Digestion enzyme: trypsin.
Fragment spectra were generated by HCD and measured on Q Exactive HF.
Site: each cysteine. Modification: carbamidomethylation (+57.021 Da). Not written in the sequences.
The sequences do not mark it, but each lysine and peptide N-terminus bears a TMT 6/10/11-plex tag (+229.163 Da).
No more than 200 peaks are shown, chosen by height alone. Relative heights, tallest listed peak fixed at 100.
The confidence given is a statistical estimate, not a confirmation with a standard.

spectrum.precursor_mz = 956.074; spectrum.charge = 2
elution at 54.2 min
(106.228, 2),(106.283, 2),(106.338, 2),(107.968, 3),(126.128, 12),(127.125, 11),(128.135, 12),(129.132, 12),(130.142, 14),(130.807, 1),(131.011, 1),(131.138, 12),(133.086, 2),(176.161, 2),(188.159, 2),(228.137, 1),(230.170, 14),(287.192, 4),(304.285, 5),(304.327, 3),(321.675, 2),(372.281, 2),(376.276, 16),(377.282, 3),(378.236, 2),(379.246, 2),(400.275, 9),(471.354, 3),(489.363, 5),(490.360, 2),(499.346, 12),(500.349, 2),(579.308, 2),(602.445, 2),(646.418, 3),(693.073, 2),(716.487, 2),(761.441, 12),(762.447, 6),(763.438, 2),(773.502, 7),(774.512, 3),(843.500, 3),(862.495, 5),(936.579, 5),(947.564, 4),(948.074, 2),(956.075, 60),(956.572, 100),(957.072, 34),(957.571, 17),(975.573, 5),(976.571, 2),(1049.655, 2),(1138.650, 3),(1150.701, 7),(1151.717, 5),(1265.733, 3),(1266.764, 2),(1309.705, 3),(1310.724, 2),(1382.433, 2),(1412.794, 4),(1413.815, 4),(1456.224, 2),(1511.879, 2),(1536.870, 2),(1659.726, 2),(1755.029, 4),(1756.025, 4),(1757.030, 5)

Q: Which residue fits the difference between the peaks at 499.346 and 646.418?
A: The gap is 147.072, which matches phenylalanine (F), residue mass 147.068.

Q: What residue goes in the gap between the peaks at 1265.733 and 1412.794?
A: The residue matching the gap of 147.061 is phenylalanine (F), residue mass 147.068.

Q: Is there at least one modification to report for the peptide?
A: No, nothing to report.

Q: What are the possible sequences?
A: GLVFDTLYGNLLK - 0.99

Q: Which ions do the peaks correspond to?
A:
reporter	126.128
reporter	127.125
reporter	128.135
reporter	129.132
reporter	130.142
reporter	131.138
intact tag	230.170
b1	287.192
a2	372.281
y1	376.276
y1 M+1	377.282
b2	400.275
a3	471.354
y2	489.363
b3	499.346
b3 M+1	500.349
y3	602.445
b4	646.418
y4	716.487
b5	761.441
b5 M+1	762.447
y5	773.502
y5 M+1	774.512
b6	862.495
y6	936.579
p-NH3²⁺	947.564
p-NH3²⁺ M+1	948.074
p²⁺	956.075
p²⁺ M+1	956.572
p²⁺ M+2	957.072
p²⁺ M+3	957.571
b7	975.573
b7 M+1	976.571
y7	1049.655
b8	1138.650
y8	1150.701
y9	1265.733
b10	1309.705
y10	1412.794
y11	1511.879

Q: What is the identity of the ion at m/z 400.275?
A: You are looking at b2 at m/z 400.275, which corresponds to the first 2 residues (GL), charge 1+.